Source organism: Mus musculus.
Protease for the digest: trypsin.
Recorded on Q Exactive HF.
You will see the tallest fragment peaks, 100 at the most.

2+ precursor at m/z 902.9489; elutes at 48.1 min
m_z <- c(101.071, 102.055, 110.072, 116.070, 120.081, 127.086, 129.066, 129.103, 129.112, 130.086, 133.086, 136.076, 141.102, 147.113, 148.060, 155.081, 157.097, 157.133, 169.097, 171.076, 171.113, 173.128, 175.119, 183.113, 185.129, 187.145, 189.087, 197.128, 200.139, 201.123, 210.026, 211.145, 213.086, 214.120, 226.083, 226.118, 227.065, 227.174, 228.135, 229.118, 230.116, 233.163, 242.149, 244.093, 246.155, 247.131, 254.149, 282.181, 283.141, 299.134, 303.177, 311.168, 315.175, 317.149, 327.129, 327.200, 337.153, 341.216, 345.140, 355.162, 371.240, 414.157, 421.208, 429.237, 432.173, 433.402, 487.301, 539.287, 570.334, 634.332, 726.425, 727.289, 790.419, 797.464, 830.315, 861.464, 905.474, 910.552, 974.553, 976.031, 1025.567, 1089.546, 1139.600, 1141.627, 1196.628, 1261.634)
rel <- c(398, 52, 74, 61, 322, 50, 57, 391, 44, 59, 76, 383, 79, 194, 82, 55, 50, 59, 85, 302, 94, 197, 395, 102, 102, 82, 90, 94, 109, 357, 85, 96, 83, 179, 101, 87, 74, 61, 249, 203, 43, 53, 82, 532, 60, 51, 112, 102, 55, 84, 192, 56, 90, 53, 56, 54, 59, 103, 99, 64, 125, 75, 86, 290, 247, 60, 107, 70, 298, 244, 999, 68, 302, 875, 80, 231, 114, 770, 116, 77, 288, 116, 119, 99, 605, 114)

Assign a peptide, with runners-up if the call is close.
STQDLGNDLAGVM(+15.99)ALQR - 99%

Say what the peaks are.
imm(Q) at 101.07, b2-H2O at 171.08, y1 at 175.12, b2 at 189.09, b3-H2O at 299.13, y2 at 303.18, b3 at 317.15, b4-H2O at 414.16, b4 at 432.17, y4 at 487.30, y5-CH4SO at 570.33, y5 at 634.33, y7-CH4SO at 726.43, y7 at 790.42, y8-CH4SO at 797.46, y8 at 861.46, y9-CH4SO at 910.55, y9 at 974.55

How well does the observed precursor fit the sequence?
The computed m/z is 902.9465; the error is therefore +2.6 ppm.